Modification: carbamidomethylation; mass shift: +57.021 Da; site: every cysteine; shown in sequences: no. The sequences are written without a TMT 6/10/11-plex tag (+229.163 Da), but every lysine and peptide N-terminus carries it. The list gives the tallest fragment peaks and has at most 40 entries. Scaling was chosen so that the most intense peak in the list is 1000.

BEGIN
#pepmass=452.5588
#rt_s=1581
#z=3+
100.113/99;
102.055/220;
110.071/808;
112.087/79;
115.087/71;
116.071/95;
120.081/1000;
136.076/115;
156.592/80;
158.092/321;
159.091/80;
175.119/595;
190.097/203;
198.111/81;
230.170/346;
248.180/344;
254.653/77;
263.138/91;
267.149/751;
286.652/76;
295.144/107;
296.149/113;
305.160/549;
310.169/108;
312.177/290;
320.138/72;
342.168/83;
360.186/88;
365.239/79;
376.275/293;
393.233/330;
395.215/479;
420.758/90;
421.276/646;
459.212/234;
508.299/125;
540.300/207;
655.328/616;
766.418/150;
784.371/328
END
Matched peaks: 102.055 imm. E, 110.071 imm. H, 112.087 imm. R-NH3, 120.081 imm. F, 136.076 imm. Y, 156.592 y2²⁺, 158.092 y1-NH3, 175.119 y1, 230.170 whole tag, 254.653 y4-CH4SO²⁺, 286.652 y4²⁺, 312.177 y2, 342.168 y5-H2O²⁺, 365.239 a1, 393.233 b1, 395.215 y3-CH4SO, 459.212 y3, 508.299 y4-CH4SO, 540.300 b2, 655.328 b3, 784.371 b4
Top hit: YFDELM(ox)HR (confident, 99%)
Modified residues: oxidation on M6
Molecular formula: C58[13C]4H91N14[15N]O17S
Calculated monoisotopic mass: 1354.6543 Da
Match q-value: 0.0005
Neutral mass: 1354.655 Da

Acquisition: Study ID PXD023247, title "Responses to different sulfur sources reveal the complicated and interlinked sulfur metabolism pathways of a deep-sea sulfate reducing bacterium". Sample: Oceanidesulfovibrio marinus. Experimental condition: run type: fraction series; strain: CS1; material: cells. The proteins had been digested by trypsin. Mass spectrometer Q Exactive Plus, fragmentation HCD.